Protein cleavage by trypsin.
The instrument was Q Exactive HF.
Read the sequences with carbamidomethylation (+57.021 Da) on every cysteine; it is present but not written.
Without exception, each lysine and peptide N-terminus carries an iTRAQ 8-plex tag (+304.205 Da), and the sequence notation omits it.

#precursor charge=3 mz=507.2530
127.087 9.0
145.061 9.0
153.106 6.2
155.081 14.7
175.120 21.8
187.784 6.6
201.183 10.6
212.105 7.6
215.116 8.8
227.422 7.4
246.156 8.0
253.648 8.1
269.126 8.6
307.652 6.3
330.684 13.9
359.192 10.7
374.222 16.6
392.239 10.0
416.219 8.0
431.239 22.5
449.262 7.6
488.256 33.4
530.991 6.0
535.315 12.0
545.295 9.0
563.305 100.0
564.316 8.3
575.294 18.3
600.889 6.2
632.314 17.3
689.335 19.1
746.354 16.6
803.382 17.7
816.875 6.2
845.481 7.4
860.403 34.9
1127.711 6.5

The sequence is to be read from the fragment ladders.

With m/z 507.2530 and charge 3+, the precursor has a neutral mass of 1518.737 Da.

y-ion ladder, read starting at the C-terminus, from H2O plus a proton (19.018):
y1 175.120: +156.102 = R
y2 246.156: +71.036 = A
y 374.222: +128.066 = a gap that fits Q, or A + G (order open)
y 431.239: +57.017 = G
y 488.256: +57.017 = G
y 575.294: +87.038 = S
y 632.314: +57.020 = G
y 689.335: +57.021 = G
y 746.354: +57.019 = G
y 803.382: +57.028 = G
y 860.403: +57.021 = G
Gap from the last y ion to MH+: 659.34 = an open gap

Take a proton (1.007) as the start and read the b series from the N-terminus:
b1 392.239: +391.232 = S with the terminal +304.21
b2 449.262: +57.023 = G
b 563.305: +114.043 = possibly N, or G + G

From b 563.305, y 860.403 and the neutral mass: 97.04 = P

Result: SG<114.043>PGGGGGSGG<128.066>AR, incomplete where a mass is shown.

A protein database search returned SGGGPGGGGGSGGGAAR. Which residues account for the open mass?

Gap 114.043 -> GG (114.043)
Gap 128.066 -> GA (128.059)
The peptide's calculated mass is 1518.744 Da.

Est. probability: 99%
Matched peaks:
127.087 internal-GP-CO
145.061 internal-GS
155.081 internal-GP
175.120 y1
212.105 internal-GGP
246.156 y2
269.126 internal-GGGP
307.652 y8-H2O^2
374.222 y4
392.239 b1
431.239 y5
449.262 b2
488.256 y6
535.315 a4
545.295 b4-H2O
563.305 b4
575.294 y7
632.314 y8
689.335 y9
746.354 y10
803.382 y11
860.403 y12